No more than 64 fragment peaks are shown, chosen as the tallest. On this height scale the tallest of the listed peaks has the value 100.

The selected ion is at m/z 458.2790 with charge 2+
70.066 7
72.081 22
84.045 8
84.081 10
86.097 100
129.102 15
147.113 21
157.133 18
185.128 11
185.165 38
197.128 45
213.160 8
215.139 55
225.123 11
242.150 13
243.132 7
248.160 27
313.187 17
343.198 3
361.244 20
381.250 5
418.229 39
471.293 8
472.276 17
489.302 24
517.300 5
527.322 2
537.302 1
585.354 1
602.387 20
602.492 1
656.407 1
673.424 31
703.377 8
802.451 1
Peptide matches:
  ELALQITK (99%)
Modifications: none | Mass error: -0.3 ppm | Backbone bonds with an ion: 6 of 7 | From protein: Probable ATP-dependent RNA helicase DDX46 (Ddx46, Q569Z5) | Neutral mass: 914.543 Da | Stretches of unproven order: E1-L2
Interpreted peaks: y1 (147.113), y2 (248.160), y3 (361.244), y4 (489.302), y5 (602.387), y6 (673.424), b2 (243.132), y1-H2O (129.102), y4-H2O (471.293), y4-NH3 (472.276), y5-NH3 (585.354), b2-H2O (225.123), b5-H2O (537.302), a2 (215.139), internal LA-CO (157.133), internal LA (185.128), internal LQ (242.150), internal ALQ (313.187), internal QIT (343.198), immonium E-H2O (84.045), immonium K-NH3 (84.081), immonium L/I (86.097)

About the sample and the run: The sample analysed here came from Mus musculus. Sample details: material: nuclear extract; extract: GFP-trap immunoprecipitate. Protein digestion was performed with trypsin. The fragmentation method was HCD, and the measurements were made on Q Exactive HF-X.